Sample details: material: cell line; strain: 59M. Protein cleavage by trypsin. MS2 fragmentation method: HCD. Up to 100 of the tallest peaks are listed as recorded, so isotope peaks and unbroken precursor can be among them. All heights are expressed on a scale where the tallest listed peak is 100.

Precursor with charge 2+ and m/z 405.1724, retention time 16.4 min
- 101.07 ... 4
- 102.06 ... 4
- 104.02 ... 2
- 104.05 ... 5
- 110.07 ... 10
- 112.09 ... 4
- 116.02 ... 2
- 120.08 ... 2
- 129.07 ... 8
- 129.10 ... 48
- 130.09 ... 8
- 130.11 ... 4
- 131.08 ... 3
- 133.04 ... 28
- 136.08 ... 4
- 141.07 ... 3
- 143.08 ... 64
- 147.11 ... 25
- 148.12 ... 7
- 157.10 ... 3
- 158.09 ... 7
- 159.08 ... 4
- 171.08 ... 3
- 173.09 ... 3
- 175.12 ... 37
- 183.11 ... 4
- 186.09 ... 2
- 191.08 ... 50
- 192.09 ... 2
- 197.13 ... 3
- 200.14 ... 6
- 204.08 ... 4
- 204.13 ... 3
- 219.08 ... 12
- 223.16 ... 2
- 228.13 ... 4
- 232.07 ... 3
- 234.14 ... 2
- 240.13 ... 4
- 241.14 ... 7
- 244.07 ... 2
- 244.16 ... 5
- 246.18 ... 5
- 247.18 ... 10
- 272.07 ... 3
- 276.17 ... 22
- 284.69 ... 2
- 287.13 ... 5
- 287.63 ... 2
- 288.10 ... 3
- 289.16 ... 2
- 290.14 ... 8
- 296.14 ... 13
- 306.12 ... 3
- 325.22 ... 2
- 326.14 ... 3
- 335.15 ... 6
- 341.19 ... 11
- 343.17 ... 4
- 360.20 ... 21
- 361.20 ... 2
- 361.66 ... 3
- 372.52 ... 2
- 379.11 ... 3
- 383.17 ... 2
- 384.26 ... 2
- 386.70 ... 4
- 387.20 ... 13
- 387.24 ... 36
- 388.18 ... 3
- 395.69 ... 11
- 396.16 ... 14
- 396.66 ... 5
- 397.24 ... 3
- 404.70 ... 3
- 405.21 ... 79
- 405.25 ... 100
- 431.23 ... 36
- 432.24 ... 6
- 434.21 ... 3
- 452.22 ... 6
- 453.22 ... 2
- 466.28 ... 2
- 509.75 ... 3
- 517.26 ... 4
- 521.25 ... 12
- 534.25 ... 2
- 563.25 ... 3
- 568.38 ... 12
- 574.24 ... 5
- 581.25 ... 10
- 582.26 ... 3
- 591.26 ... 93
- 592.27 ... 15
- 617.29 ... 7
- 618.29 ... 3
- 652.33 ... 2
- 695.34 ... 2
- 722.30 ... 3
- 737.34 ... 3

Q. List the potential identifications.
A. SMC[Carbamidomethyl]AGQR
Probability: 95%

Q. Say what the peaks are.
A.
101.07 → immonium Q
104.05 → immonium M
112.09 → immonium R-NH3
133.04 → immonium C(cam)
158.09 → y1-NH3+
175.12 → y1+
191.08 → a2+
192.09 → a2+ 13C
219.08 → b2+
287.63 → y5-NH3++
296.14 → y5++
343.17 → y3-NH3+
360.20 → y3+
361.66 → y6++
379.11 → b3+
431.23 → y4+
432.24 → y4+ 13C
574.24 → y5-NH3+
591.26 → y5+
592.27 → y5+ 13C
722.30 → y6+

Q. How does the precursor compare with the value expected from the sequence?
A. The calculated value is m/z 405.1733, and the resulting error is -2.2 ppm.